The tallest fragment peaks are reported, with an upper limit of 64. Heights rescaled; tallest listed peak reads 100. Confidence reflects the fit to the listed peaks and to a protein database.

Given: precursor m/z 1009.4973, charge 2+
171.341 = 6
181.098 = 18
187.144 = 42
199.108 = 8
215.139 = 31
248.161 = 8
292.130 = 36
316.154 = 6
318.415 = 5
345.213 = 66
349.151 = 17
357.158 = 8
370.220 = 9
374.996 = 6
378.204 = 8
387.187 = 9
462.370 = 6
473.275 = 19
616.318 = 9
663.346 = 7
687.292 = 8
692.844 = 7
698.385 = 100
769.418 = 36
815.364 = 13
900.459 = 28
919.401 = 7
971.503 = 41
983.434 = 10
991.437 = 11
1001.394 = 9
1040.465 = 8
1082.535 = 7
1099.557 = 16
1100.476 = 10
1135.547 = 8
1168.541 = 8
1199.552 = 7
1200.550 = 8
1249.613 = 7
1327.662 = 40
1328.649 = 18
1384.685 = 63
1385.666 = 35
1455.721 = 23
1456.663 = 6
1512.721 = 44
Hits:
#1 TIYQGAGPMQAMAPQGAPTK (prob. 99%)
Elemental formula: C87H140N24O27S2
Mass error: +1.9 ppm
Share of listed intensity explained: 75%
Bonds covered: 14 of 19
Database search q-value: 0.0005
From protein: Roquin-1 (RC3H1, Q5TC82)
Protein positions: 888-907
Protein's organism: Homo sapiens
Stretches of unproven order: T1-I2, P8-M9, P14-Q15, G16-A17, T19-K20
Annotation: 248.161: y2 +TK; 345.213: y3 +P; 473.275: y5 +GA; 698.385: y7 +PQ; 769.418: y8 +A; 900.459: y9 +M; 971.503: y10 +A; 1099.557: y11 +Q; 1327.662: y13 +PM; 1384.685: y14 +G; 692.844: y14++; 1455.721: y15 +A; 1512.721: y16 +G; 215.139: b2 +TI; 378.204: b3 +Y; 1082.535: y11-NH3; 616.318: b6-H2O; 187.144: a2; 181.098: internal PT-H2O; 199.108: internal PT; 292.130: internal YQ; 349.151: internal YQG; 357.158: internal PMQ

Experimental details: Sample: Homo sapiens. The digest was prepared with trypsin. Precursors were fragmented using HCD; instrument: Q Exactive Plus.